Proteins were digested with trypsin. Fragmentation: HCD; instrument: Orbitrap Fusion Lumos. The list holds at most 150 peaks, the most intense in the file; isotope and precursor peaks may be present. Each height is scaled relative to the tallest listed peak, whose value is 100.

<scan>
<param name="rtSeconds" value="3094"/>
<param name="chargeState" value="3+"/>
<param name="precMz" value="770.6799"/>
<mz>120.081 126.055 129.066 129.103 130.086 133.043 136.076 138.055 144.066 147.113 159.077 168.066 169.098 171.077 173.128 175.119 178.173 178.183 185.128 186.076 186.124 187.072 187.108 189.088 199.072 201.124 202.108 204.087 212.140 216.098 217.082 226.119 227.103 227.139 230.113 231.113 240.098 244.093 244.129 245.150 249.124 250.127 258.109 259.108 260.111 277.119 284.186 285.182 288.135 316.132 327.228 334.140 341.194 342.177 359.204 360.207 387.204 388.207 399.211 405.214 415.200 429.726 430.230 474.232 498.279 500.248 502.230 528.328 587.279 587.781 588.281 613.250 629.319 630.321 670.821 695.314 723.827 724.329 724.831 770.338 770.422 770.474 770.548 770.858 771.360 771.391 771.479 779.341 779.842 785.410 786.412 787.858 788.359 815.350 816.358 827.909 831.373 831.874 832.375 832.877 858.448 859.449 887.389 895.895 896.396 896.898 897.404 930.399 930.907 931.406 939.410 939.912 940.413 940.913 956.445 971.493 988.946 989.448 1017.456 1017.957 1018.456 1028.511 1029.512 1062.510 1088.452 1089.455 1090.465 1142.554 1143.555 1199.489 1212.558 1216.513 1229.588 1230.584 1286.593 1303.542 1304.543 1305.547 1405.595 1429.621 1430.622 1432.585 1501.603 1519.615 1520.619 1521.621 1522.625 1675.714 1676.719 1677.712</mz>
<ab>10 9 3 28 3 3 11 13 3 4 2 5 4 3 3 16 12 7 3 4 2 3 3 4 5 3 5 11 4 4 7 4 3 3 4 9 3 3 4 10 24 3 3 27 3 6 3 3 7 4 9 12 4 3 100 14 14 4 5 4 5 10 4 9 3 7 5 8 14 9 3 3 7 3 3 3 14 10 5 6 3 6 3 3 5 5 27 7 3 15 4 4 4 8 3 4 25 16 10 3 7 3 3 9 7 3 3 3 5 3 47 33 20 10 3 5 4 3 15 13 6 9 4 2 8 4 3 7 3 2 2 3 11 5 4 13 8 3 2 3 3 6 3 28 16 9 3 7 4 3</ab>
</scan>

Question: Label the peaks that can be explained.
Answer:
* 120.08 = imm. F
* 159.08 = int GT
* 169.10 = int VS-H2O
* 175.12 = y1
* 187.07 = int DA
* 187.11 = int VS
* 189.09 = int SE-CO
* 199.07 = int SE-H2O
* 216.10 = int SQ
* 217.08 = int SE
* 226.12 = int GVS-H2O
* 244.13 = int GVS
* 249.12 = a2
* 250.13 = a2 M+1
* 259.11 = b2-H2O
* 260.11 = b2-H2O M+1
* 277.12 = b2
* 316.13 = b3-H2O
* 334.14 = b3
* 341.19 = y3-H2O
* 342.18 = y3-NH3
* 359.20 = y3
* 360.21 = y3 M+1
* 415.20 = b4-H2O
* 429.73 = y7++
* 430.23 = y7++ M+1
* 474.23 = y4
* 500.25 = int DLRD
* 502.23 = b5-H2O
* 587.28 = y10++
* 587.78 = y10++ M+1
* 588.28 = y10++ M+2
* 695.31 = y12++
* 723.83 = y13++
* 724.33 = y13++ M+1
* 724.83 = y13++ M+2
* 779.34 = y14-NH3++
* 779.84 = y14-NH3++ M+1
* 787.86 = y14++
* 788.36 = y14++ M+1
* 831.37 = y15++
* 831.87 = y15++ M+1
* 832.38 = y15++ M+2
* 832.88 = y15++ M+3
* 858.45 = y7
* 859.45 = y7 M+1
* 887.39 = y16-NH3++
* 895.90 = y16++
* 896.40 = y16++ M+1
* 896.90 = y16++ M+2
* 897.40 = y16++ M+3
* 930.40 = y17-H2O++
* 930.91 = y17-H2O++ M+1
* 931.41 = y17-H2O++ M+2
* 939.41 = y17++
* 939.91 = y17++ M+1
* 940.41 = y17++ M+2
* 940.91 = y17++ M+3
* 956.45 = y8-NH3
* 988.95 = y18++
* 989.45 = y18++ M+1
* 1017.46 = y19++
* 1017.96 = y19++ M+1
* 1018.46 = y19++ M+2
* 1429.62 = y13-NH3
* 1430.62 = y13-NH3 M+1

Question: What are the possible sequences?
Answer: EFGVSESQGTDAEDLRDDPSR
P(correct): 99%

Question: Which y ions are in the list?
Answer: y1, y3, y4, y7, y10, y12, y13, y14, y15, y16, y17, y18 and y19.

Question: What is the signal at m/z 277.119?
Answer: The signal at m/z 277.119 is annotated b2: the first 2 residues (EF), charge 1+.

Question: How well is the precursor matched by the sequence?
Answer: Compared with the calculated m/z (770.6754), the error amounts to +5.8 ppm.